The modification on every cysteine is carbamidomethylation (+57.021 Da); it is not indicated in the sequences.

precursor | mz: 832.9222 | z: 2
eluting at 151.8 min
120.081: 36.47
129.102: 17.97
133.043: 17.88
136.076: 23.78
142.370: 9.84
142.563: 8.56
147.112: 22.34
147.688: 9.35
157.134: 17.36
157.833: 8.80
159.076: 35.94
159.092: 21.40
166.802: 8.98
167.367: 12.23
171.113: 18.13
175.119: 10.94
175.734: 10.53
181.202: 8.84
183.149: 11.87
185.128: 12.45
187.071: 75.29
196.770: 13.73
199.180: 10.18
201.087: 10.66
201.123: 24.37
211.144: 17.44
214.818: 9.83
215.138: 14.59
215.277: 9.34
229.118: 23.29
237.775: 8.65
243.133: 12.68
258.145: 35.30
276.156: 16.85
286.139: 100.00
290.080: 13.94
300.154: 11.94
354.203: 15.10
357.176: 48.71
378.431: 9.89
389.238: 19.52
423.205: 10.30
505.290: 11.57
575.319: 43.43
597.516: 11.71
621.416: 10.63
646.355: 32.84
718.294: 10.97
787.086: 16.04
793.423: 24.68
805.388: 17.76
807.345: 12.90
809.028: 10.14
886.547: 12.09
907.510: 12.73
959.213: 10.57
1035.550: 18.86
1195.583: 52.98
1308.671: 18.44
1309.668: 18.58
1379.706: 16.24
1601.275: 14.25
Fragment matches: y1 +K = 147.112, y2 +E = 276.156, y3 +L = 389.238, y4 +W = 575.319, y5 +A = 646.355, y6 +F = 793.423, y8 +EL = 1035.550, y9 +C = 1195.583, y10 +L = 1308.671, y11 +A = 1379.706, b2 +DA = 187.071, b3 +V = 286.139, b4 +A = 357.176, y1-H2O = 129.102, a2 = 159.076, a3 = 258.145, int. AL-CO = 157.134, int. AV = 171.113, int. AL = 185.128, int. EL-CO = 215.138, int. EL = 243.133, int. CE = 290.080, imm F = 120.081, imm C(cam) = 133.043, imm W = 159.092, y10 iso1 = 1309.668
Assignment: DAVALCELFAWLEK
P(correct): 99%
Lower-ranked matches: none close
Elemental formula: C77H117N17O22S
Monoisotopic mass: 1663.8280 Da
Intensity explained: 63%
Observed mass: 1663.830 Da
Residues the ladder does not order: D1-A2, E7-L8

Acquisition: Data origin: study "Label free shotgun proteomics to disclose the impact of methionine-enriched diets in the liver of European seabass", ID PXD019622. This sample is of Dicentrarchus labrax origin. Experimental condition: material: liver; time: 85 days of feeding. The proteins were cleaved with trypsin. Tandem mass spectra were obtained on Q Exactive.